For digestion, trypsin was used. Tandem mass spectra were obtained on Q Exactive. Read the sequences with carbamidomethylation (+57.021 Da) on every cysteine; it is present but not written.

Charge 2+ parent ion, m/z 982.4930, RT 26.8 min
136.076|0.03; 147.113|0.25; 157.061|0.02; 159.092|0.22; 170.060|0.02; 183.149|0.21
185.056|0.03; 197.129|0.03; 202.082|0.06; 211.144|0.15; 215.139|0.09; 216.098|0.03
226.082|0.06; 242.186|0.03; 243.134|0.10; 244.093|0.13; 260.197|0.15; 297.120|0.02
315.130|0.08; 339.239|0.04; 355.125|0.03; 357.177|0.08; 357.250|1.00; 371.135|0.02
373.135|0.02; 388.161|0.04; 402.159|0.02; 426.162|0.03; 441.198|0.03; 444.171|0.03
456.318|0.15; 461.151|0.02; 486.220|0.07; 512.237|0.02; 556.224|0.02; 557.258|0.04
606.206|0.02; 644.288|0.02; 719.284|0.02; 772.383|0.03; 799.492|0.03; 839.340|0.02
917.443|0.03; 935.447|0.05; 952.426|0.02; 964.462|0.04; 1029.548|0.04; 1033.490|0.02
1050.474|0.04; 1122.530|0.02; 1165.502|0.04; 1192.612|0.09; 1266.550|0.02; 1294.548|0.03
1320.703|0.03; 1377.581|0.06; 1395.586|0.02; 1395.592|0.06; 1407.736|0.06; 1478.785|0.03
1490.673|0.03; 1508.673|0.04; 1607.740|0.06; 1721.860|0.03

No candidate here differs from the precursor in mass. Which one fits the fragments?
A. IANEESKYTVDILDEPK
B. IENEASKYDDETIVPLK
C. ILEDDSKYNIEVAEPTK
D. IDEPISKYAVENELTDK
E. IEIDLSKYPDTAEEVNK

Selected: B, IENEASKYDDETIVPLK.

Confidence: very strong, 99%
Explained peaks:
m/z 136.08: Imm-Y
m/z 147.11: y_1
m/z 183.15: int(PL-CO)
m/z 197.13: int(VP)
m/z 211.14: int(PL)
m/z 215.14: a_2
m/z 216.10: int(EN-CO)
m/z 226.08: int(EN-H2O)
m/z 242.19: y_2-H2O
m/z 243.13: b_2
m/z 244.09: int(EN)
m/z 260.20: y_2
m/z 297.12: int(NEA-H2O)
m/z 315.13: int(NEA)
m/z 339.24: y_3-H2O
m/z 355.13: int(ENE-H2O)
m/z 357.18: b_3
m/z 357.25: y_3
m/z 373.14: int(ENE)
m/z 402.16: int(NEAS)
m/z 444.17: int(ENEA)
m/z 456.32: y_4
m/z 461.15: int(DDET)
m/z 486.22: b_4
m/z 557.26: b_5
m/z 644.29: b_6
m/z 772.38: b_7
m/z 799.49: y_7
m/z 917.44: b_8-H2O
m/z 935.45: b_8
m/z 1029.55: y_9
m/z 1050.47: b_9
m/z 1165.50: b_10
m/z 1192.61: y_10
m/z 1266.55: a_11
m/z 1294.55: b_11
m/z 1320.70: y_11
m/z 1377.58: b_12-H2O
m/z 1395.59: b_12
m/z 1407.74: y_12
m/z 1478.79: y_13
m/z 1490.67: b_13-H2O
m/z 1508.67: b_13
m/z 1607.74: b_14
m/z 1721.86: y_15